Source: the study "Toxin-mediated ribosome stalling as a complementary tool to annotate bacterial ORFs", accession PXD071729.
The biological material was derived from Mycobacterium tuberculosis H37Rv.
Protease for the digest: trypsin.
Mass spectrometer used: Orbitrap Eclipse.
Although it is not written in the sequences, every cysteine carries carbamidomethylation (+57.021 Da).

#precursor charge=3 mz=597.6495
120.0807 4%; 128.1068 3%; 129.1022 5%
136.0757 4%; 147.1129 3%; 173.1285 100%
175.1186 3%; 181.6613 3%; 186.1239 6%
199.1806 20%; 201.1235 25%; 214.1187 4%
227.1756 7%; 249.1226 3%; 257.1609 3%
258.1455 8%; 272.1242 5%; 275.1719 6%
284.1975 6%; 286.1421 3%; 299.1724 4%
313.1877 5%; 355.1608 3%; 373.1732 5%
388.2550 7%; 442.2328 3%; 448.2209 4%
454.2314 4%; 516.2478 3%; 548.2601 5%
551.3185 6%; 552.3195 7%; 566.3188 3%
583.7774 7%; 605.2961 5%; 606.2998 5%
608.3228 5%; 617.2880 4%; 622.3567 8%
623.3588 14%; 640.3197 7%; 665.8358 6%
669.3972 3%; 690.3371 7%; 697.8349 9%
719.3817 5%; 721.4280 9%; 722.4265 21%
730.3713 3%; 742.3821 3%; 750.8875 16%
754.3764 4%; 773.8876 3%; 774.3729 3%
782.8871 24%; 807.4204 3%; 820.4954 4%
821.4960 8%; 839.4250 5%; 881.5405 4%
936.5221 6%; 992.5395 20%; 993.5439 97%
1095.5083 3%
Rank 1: LLGLDLANGGHLTHGM[Oxidation]R
Est. probability: 99%
PTMs: oxidation on M16
Molecular formula: C76H127N25O23S
Share of listed intensity explained: 23%
Bonds covered: 10 of 16
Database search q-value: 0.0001
Source protein: Serine hydroxymethyltransferase 1 (glyA1, P9WGI9)
Protein positions: 125-141
Order taken from the database: N8-H11, T13-M16
Fragment annotation:
| m/z | ion |
|---|---|
| 175.1186 | y1 |
| 199.1806 | a2 |
| 227.1756 | b2 |
| 284.1975 | b3 |
| 548.2601 | y10++ |
| 583.7774 | y11++ |
| 608.3228 | y12-CH4SO++ |
| 617.2880 | y5 |
| 640.3197 | y12++ |
| 665.8358 | y13-CH4SO++ |
| 697.8349 | y13++ |
| 730.3713 | y6 |
| 750.8875 | y15-CH4SO++ |
| 754.3764 | y14++ |
| 773.8876 | y15-H2O++ |
| 774.3729 | y15-NH3++ |
| 782.8871 | y15++ |
| 839.4250 | y16++ |
| 1095.5083 | y10 |